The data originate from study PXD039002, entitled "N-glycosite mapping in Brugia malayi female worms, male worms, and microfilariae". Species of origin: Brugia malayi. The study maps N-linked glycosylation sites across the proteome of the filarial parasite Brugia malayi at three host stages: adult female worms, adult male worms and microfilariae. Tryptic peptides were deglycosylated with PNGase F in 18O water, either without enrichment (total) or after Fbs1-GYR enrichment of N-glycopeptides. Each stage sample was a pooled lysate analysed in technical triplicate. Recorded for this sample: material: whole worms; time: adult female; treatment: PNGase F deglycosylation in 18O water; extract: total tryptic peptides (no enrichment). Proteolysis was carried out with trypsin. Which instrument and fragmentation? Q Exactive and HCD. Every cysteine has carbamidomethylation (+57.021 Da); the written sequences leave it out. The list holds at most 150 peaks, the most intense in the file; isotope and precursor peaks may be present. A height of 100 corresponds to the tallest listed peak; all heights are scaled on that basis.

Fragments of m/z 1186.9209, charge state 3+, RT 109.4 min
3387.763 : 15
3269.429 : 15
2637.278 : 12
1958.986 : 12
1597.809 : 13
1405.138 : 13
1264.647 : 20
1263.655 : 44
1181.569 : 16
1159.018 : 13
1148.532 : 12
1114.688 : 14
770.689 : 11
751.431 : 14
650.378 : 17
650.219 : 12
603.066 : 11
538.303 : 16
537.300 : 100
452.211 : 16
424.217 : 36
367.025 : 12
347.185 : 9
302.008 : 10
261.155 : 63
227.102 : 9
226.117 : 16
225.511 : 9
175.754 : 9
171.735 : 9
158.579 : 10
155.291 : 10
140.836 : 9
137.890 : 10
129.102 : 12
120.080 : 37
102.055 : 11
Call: GQGGVHAPPEQLIFESEESFGVGNNVQTILYNK [60%]
Fragment ions: 261.155: y2, 424.217: y3, 537.300: y4, 650.378: y5, 751.431: y6, 1263.655: y11, 1148.532: b22++, 129.102: y1-H2O, 227.102: int(PE), 452.211: int(PPEQ), 102.055: imm E, 120.080: imm F, 538.303: y4 iso1, 1264.647: y11 iso1